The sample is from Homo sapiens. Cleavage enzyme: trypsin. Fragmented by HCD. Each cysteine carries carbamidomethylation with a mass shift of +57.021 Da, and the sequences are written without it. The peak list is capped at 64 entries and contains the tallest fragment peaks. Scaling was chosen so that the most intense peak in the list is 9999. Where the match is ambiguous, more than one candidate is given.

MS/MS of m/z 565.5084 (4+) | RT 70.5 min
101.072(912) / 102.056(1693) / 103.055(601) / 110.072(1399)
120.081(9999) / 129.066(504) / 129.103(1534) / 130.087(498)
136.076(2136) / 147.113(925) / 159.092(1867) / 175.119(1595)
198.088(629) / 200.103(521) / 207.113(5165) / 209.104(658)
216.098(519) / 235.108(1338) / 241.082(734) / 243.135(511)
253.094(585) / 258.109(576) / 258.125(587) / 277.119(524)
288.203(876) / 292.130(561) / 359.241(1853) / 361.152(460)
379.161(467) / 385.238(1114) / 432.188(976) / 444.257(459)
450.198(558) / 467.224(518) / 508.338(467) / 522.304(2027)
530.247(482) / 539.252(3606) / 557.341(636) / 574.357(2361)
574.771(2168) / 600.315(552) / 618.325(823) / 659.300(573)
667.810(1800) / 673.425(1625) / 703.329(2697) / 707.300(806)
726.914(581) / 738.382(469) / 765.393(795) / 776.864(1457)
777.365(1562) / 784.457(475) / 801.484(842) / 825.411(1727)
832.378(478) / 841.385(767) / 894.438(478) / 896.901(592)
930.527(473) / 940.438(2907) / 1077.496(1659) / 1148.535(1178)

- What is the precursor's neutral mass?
  Taking the proton mass 1.00728 off the m/z and then multiplying by 4 gives 2258.004 Da.

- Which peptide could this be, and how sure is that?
  1. SFGSAQEFAWAHDSSEYAIR [99%]

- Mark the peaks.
  imm(F) (120.081), a2 (207.113), y9 2+ (539.252), y8 (940.438), y12 2+ (703.329), y10 2+ (574.771), imm(Y) (136.076), y4 (522.304), imm(W) (159.092), y3 (359.241), y11 2+ (667.810), y7 (825.411), imm(E) (102.056), y9 (1077.496), y1 (175.119), y13 2+ iso1 (777.365), y13 2+ (776.864), imm(H) (110.072), b2 (235.108), y10 (1148.535), b5-H2O (432.188), imm(Q) (101.072), y2 (288.203), b7 (707.300), y14 2+ (841.385), internal-AH (209.104), internal-GSA-H2O (198.088), y15-NH3 2+ (896.901), internal-AW (258.125), internal-HD (253.094), internal-QE (258.109), y11-NH3 2+ (659.300), b3 (292.130), b5 (450.198), internal-EF (277.119), internal-AQ (200.103), internal-GSA (216.098), y9-H2O 2+ (530.247), y14-H2O 2+ (832.378), y6 (738.382), b4 (379.161), b4-H2O (361.152)